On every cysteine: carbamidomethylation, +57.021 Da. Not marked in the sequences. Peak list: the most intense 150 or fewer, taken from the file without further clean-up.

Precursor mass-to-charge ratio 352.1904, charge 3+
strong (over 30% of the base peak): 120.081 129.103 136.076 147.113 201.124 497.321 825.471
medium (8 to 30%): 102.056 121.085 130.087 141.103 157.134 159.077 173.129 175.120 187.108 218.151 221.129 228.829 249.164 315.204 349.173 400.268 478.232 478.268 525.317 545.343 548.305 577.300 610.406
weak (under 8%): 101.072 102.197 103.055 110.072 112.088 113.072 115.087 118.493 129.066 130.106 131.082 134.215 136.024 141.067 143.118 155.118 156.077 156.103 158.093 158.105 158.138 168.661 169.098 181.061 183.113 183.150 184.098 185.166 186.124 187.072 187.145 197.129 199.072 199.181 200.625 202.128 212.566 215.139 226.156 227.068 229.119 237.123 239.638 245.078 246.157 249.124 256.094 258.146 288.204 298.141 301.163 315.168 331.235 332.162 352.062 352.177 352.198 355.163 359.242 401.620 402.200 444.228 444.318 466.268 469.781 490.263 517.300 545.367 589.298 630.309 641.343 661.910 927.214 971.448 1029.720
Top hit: KGEYVYPAK
Est. probability: 0.99
Theoretical neutral mass: 1053.5495 Da
Mass error: -0.1 ppm
Bond coverage: 7 of 8
From protein: Putative helicase MOV-10 (Mov10, P23249)
Organism: Mus musculus
Measured neutral mass: 1053.549 Da
Fragment annotation: Imm-Y = 136.076; y2-NH3 = 201.124; y1-H2O = 129.103; y1 = 147.113; y3 = 315.204; y1-NH3 = 130.087; y2 = 218.151; b5 = 577.300; b4 = 478.232; Imm-E = 102.056; y4 = 478.268; b3-NH3 = 298.141; b2-NH3 = 169.098; y1-H2O 13C = 130.106; y3(2+) = 158.105; b3 = 315.168; y4(2+) = 239.638; b2 = 186.124; int. YPA = 332.162; y2-NH3 13C = 202.128

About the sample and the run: This one is from Mus musculus. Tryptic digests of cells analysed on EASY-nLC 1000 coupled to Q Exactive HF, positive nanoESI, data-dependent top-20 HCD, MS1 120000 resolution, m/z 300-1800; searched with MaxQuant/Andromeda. Digestion was done with trypsin. Mass spectrometer: Q Exactive HF. Fragment m/z values are singly charged equivalents where a charge could be assigned, and as recorded otherwise.